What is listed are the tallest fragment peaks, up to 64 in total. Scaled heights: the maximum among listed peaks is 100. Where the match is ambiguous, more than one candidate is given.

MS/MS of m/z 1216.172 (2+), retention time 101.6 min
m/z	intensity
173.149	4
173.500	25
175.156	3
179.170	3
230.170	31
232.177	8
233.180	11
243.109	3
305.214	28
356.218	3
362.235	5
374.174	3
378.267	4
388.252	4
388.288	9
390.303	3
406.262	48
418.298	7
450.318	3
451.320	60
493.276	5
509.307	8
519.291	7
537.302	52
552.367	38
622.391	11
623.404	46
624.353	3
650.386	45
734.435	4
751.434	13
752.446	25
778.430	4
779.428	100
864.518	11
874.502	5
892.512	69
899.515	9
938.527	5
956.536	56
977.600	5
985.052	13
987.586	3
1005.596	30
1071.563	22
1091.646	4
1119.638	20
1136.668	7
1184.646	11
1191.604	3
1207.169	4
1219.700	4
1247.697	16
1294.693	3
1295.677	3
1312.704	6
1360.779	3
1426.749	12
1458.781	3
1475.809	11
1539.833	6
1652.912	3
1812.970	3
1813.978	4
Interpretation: [TMTpro]-TMLELLNQLDGFEATK[TMTpro], 99%
Modifications: a TMTpro tag on the N-terminus and a TMTpro tag on K16 | Elemental formula: C96[13C]14H181N21[15N]4O33S | Matched intensity: 84% | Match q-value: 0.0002 | Protein match: 26S proteasome regulatory subunit 8 (Psmc5, P62198)
Peaks accounted for: internal NQ 243.109; cleaved tag 305.214; internal LEL 356.218; internal MLE 374.174; a1 378.267; b1 406.262; y1 451.320; a2 509.307; b2-H2O 519.291; b2 537.302; y2 552.367; a3 622.391; y3 623.404; b3 650.386; y4-H2O 734.435; a4 751.434; y4 752.446; b4 779.428; a5 864.518; b5-H2O 874.502; b5 892.512; y5 899.515; y6-H2O 938.527; y6 956.536; a6 977.600; b6-H2O 987.586; b6 1005.596; y7 1071.563; a7 1091.646; b7 1119.638; y8 1184.646; precursor-H2O²⁺ 1207.169; a8 1219.700; b8 1247.697; y9-H2O 1294.693; y9-NH3 1295.677; y9 1312.704; b9 1360.779; y10 1426.749; b10-NH3 1458.781; b10 1475.809; y11 1539.833; y12 1652.912

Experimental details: Taxon: Rattus norvegicus. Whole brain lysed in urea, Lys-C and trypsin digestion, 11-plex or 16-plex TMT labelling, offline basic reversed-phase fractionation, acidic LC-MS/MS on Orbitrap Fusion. Conditions of this sample: material: whole brain. Cleaved with trypsin. MS instrument: Orbitrap Fusion | fragmentation: HCD.